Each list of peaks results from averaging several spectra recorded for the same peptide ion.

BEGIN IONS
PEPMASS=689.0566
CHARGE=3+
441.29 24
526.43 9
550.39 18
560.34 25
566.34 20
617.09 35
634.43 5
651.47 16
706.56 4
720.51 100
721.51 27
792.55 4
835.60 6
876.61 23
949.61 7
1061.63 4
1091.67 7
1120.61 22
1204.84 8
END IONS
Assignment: AVNRLPPGAENILGIFDLR, probability 90%
PTMs: none; Explained intensity: 79%; Backbone bonds with an ion: 7 of 18; Stretches of unproven order: A1-R4, L5-P6, P7-A9, E10-N11, G14-I15, F16-R19
Labelled peaks:
720.51 → y6
617.09 → b12(2+)
721.51 → y6 13C
560.34 → b11(2+)
441.29 → b4
876.61 → b9
550.39 → y4
651.47 → b6
526.43 → a5
1091.67 → a11
634.43 → b6-17

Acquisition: This sample is of Zea mays origin. Frag. method: HCD. Fragments were measured at unit resolution, so match them within 0.5 m/z.